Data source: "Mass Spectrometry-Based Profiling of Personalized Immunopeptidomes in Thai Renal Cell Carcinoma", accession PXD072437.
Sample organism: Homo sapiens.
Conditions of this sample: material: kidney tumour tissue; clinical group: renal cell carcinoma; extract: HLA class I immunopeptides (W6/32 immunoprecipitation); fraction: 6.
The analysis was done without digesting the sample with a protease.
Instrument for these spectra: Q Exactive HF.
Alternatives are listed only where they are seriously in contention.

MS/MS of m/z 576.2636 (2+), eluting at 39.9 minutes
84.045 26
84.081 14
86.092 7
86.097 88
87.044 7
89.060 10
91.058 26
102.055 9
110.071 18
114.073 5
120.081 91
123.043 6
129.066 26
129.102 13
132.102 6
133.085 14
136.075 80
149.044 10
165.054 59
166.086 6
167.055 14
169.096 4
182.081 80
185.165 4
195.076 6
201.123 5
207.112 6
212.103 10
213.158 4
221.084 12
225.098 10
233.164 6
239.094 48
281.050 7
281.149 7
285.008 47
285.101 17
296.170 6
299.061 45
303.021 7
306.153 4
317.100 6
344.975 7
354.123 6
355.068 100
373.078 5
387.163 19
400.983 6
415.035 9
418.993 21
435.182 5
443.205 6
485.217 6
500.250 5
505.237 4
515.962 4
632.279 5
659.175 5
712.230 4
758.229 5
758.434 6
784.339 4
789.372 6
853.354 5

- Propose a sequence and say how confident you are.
  [-17.0265]-QQFLM[+15.9949]HSVY (confident, 99%)

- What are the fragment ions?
  182.08 [y1+]; 281.15 [y2+]; 505.24 [y4+]; 387.16 [b3+]; 500.25 [b4+]; 784.34 [b6+]; 853.35 [b7-H2O+]; 84.05 [a1+]; 212.10 [a2+]; 485.22 [internal LM[+15.9949]HS]; 86.10 [Imm-L/I]; 110.07 [Imm-H]; 120.08 [Imm-F]; 136.08 [Imm-Y]